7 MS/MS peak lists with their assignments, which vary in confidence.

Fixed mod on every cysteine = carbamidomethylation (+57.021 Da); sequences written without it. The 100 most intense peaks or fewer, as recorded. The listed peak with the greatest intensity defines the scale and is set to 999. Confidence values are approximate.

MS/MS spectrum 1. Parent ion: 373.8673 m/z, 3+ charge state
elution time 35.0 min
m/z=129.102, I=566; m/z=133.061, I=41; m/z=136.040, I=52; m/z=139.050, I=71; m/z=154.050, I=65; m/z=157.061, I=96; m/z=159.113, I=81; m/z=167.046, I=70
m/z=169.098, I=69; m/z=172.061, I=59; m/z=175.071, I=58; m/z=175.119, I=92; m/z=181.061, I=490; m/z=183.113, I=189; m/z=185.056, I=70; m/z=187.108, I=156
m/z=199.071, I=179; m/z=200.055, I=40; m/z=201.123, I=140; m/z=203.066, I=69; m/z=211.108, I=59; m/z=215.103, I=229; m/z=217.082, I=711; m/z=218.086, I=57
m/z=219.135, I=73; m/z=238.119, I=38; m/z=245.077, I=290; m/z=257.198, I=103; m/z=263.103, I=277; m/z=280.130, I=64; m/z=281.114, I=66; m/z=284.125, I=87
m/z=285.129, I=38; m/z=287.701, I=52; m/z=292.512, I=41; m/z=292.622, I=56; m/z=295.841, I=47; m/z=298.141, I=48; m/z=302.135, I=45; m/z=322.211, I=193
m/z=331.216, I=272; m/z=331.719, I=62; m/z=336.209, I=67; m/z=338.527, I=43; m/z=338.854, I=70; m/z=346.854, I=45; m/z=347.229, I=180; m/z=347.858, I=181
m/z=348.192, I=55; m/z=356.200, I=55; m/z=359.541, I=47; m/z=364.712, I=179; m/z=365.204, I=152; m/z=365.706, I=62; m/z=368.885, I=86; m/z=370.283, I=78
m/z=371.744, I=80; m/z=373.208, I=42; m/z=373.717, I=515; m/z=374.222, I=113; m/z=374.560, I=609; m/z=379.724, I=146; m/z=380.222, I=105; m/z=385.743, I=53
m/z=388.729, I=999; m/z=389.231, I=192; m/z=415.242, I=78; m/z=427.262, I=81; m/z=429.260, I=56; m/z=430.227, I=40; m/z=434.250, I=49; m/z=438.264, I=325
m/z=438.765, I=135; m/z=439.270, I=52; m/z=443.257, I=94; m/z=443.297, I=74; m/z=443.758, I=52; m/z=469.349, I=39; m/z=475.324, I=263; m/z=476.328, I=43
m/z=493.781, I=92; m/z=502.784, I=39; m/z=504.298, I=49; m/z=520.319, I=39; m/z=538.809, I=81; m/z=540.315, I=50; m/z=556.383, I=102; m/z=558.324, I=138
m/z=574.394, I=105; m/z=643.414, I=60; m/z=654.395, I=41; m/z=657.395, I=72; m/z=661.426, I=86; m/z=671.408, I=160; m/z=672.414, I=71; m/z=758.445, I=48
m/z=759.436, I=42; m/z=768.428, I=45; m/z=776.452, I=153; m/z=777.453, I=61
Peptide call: DEVDSVKKIS
How sure: 0.99
Precursor mass error: -1.6 ppm
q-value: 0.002
Taxon: Trichoplusia ni
Explained peaks: internal SV-CO (159.11) | internal SV-H2O (169.10) | internal DS-CO (175.07) | internal DS-H2O (185.06) | internal SV (187.11) | y2-H2O (201.12) | internal DS (203.07) | internal VD (215.10) | a2 (217.08) | a2 isotope (218.09) | y2 (219.14) | b2 (245.08) | internal KK (257.20) | internal VDS-H2O (284.13) | internal VDS-H2O isotope (285.13) | y5^2+ (287.70) | y8^3+ (292.51) | internal VDS (302.14) | y6-H2O^2+ (322.21) | y6^2+ (331.22) | y6^2+ isotope (331.72) | y3 (347.23) | internal KKI (370.28) | y7-H2O^2+ (379.72) | y7-H2O^2+ isotope (380.22) | y7^2+ (388.73) | y7^2+ isotope (389.23) | y8-H2O^2+ (429.26) | internal DSVK (430.23) | y8^2+ (438.26) | y8^2+ isotope (438.77) | y8^2+ 2nd isotope (439.27) | internal SVKK (443.30) | internal VKKI (469.35) | y4 (475.32) | y4 isotope (476.33) | y9-H2O^2+ (493.78) | y9^2+ (502.78) | y5-H2O (556.38) | y5 (574.39) | y6-H2O (643.41) | y6 (661.43) | y7-H2O (758.45) | y7 (776.45) | y7 isotope (777.45)

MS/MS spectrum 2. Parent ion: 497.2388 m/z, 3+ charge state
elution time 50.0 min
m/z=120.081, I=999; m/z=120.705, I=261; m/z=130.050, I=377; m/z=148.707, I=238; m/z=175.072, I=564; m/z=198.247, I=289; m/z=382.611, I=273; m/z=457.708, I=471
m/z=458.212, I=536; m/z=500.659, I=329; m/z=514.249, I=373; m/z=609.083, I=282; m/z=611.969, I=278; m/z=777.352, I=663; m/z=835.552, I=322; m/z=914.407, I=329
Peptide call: DSFLLHGQSSDGRA
How sure: 0.60
Explained peaks: immonium F (120.08) | a2 (175.07) | y9^2+ (457.71) | y9^2+ isotope (458.21) | y10^2+ (514.25) | y8 (777.35) | y9 (914.41)

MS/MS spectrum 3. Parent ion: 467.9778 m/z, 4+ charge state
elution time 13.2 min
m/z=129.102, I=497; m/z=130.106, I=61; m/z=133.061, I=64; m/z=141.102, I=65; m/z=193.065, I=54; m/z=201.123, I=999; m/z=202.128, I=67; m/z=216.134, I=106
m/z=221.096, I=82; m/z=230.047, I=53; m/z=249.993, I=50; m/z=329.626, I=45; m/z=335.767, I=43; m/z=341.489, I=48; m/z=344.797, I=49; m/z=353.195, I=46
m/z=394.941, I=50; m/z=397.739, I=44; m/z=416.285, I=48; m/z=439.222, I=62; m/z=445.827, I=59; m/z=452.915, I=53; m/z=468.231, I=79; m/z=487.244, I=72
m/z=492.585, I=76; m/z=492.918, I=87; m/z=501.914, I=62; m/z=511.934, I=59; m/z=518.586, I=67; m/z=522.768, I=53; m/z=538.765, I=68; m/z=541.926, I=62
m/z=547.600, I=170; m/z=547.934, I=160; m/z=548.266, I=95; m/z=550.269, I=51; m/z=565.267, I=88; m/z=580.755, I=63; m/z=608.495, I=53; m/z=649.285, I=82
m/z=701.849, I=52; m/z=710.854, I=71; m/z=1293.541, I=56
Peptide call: DISKKHDSAGQHSKEMA
How sure: 0.90
Precursor mass error: -1.4 ppm
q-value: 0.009
Taxon: Trichoplusia ni
Explained peaks: a2 (201.12) | a2 isotope (202.13) | internal SK (216.13) | y2 (221.10) | internal HSK (353.20) | y16^4+ (439.22) | y14^3+ (518.59) | y15^3+ (547.60) | y15^3+ isotope (547.93) | y15^3+ 2nd isotope (548.27) | b15^3+ (550.27) | y5 (565.27) | y11^2+ (580.76) | y12^2+ (649.29)

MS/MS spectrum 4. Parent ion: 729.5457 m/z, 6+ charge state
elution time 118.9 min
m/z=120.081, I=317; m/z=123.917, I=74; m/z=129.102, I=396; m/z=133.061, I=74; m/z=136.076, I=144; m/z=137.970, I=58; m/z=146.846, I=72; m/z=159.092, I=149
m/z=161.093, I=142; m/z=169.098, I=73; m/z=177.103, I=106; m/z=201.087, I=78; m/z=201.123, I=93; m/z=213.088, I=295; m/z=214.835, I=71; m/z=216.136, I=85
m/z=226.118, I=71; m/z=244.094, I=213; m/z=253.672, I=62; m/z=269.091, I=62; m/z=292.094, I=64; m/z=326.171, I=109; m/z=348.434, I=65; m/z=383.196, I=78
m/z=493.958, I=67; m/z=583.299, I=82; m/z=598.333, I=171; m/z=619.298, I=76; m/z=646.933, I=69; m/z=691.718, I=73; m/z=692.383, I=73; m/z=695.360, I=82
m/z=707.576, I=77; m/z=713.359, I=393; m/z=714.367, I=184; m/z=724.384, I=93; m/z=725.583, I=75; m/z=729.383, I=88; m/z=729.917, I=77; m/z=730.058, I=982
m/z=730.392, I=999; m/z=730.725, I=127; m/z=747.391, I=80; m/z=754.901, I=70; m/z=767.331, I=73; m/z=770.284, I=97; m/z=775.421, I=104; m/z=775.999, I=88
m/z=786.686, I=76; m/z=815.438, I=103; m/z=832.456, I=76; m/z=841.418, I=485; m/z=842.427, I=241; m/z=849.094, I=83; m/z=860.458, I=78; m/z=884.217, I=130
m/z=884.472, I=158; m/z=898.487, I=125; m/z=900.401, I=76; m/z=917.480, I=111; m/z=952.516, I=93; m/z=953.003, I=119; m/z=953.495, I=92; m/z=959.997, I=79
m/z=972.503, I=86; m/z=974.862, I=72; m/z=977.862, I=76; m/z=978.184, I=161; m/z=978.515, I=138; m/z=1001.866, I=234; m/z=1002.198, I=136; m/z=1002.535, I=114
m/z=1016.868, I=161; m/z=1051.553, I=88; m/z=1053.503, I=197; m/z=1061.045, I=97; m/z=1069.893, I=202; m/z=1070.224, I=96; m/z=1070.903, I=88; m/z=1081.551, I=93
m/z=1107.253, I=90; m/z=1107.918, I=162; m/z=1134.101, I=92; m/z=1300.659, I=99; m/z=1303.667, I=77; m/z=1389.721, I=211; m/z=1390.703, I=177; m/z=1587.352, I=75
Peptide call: DQLRAEQPDLGFAELTRQLASEWSKLPAEEKRQYLNAA
How sure: 0.60
Explained peaks: immonium F (120.08) | immonium Y (136.08) | immonium W (159.09) | y2 (161.09) | b2 (244.09) | internal PDL (326.17) | internal PDLG (383.20) | y12^2+ (695.36) | b6 (713.36) | b6 isotope (714.37) | b7 (841.42) | b7 isotope (842.43) | y16^2+ (952.52) | y25^3+ (977.86) | y18-H2O^2+ (1051.55) | b9 (1053.50) | y29^3+ (1107.25) | y12 (1389.72)

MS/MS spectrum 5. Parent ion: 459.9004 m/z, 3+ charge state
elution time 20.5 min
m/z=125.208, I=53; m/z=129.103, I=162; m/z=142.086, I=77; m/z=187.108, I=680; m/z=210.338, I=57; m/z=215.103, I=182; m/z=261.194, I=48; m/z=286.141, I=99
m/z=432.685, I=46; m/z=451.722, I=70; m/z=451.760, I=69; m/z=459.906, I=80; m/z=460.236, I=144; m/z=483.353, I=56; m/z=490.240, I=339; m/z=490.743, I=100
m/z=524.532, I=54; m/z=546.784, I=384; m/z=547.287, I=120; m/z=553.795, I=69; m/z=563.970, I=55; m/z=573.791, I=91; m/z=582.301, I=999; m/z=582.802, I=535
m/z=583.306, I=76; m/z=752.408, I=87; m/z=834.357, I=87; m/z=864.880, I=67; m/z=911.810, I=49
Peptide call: DVALKESSRCRG
How sure: 0.90
Precursor mass error: -2.7 ppm
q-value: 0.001
Taxon: Trichoplusia ni
Explained peaks: a2 (187.11) | b2 (215.10) | b3 (286.14) | precursor^3+ (459.91) | y8^2+ (490.24) | y8^2+ isotope (490.74) | y9^2+ (546.78) | y9^2+ isotope (547.29) | y10^2+ (582.30) | y10^2+ isotope (582.80) | y10^2+ 2nd isotope (583.31) | y7-NH3 (834.36)

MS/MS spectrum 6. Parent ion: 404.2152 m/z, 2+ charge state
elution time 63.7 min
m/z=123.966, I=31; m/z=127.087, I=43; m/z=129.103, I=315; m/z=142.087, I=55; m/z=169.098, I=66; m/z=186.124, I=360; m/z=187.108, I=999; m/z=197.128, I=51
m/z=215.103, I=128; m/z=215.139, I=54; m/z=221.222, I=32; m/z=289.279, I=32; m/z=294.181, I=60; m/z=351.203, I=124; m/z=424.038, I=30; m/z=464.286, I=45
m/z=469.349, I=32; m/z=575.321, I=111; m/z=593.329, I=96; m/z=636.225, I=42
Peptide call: DVEIGKF
How sure: 0.95
Precursor mass error: -1.9 ppm
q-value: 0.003
Taxon: Trichoplusia ni
Explained peaks: internal GK (186.12) | a2 (187.11) | b2 (215.10) | y2 (294.18) | y3 (351.20) | y4 (464.29) | y5-H2O (575.32) | y5 (593.33)

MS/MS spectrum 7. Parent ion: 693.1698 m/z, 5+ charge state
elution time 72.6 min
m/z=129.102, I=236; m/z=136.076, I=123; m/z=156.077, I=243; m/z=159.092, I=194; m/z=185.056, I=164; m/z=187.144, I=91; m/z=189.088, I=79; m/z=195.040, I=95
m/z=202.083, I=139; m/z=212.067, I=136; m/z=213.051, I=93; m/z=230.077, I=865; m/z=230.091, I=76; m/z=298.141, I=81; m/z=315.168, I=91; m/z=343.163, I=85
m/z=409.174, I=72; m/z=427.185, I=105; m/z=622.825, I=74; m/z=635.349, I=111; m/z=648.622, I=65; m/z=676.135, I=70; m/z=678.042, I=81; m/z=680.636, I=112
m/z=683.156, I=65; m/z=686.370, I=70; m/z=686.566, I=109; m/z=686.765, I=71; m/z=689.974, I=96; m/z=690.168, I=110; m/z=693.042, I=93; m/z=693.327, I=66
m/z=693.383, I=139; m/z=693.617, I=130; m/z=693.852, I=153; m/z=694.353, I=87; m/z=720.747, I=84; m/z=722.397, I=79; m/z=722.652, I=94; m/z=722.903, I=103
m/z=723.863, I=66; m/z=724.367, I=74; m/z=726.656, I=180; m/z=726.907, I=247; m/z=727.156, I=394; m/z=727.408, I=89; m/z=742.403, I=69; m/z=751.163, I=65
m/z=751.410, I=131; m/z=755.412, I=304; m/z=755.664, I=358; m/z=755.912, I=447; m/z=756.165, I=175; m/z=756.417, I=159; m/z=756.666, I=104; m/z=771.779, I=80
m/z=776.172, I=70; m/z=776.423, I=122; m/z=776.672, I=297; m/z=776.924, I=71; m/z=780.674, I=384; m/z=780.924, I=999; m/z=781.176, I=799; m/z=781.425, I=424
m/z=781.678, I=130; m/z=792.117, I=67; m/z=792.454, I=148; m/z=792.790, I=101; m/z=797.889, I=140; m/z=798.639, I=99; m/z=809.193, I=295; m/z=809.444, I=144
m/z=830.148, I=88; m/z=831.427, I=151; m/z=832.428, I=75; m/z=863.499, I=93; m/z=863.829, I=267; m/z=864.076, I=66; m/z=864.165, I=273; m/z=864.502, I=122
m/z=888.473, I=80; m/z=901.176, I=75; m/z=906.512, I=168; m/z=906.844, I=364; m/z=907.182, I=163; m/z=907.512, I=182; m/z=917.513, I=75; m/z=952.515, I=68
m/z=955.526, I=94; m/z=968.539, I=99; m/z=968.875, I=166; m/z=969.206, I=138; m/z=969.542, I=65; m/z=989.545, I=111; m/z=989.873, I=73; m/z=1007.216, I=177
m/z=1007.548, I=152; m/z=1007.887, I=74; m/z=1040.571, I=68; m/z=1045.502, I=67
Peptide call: DNITDWETLSKKKKISKAMKAYLERAQEH
How sure: 0.90
Precursor mass error: -0.3 ppm
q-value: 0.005
Taxon: Trichoplusia ni
Explained peaks: immonium Y (136.08) | y1 (156.08) | immonium W (159.09) | a2 (202.08) | b2-H2O (212.07) | b2-NH3 (213.05) | b2 (230.08) | a3 (315.17) | b3 (343.16) | b4-NH3 (427.19) | y10^2+ (622.83) | y12^2+ (723.86) | y12^2+ isotope (724.37) | y20^3+ (792.12) | y20^3+ isotope (792.45) | y20^3+ 2nd isotope (792.79) | y14^2+ (831.43) | y22^3+ (863.50) | y22^3+ isotope (863.83) | y22^3+ 2nd isotope (864.17) | y22^3+ 3rd isotope (864.50) | y23^3+ (906.51) | y23^3+ isotope (906.84) | y23^3+ 2nd isotope (907.18) | y23^3+ 3rd isotope (907.51) | y24^3+ (968.54) | y24^3+ isotope (968.88) | y24^3+ 2nd isotope (969.21) | y24^3+ 3rd isotope (969.54) | y26^3+ (1040.57) | y8 (1045.50)

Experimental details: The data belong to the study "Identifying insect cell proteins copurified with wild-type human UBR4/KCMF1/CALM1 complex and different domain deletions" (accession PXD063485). The sample is from Trichoplusia ni. Sample conditions: strain: High Five cells; material: purified recombinant human UBR4/KCMF1/CALM1 complex with copurified insect proteins; extract: HisTrap affinity and size-exclusion purification. Cleaved with Asp-N. Acquisition: HCD on Orbitrap Exploris 480.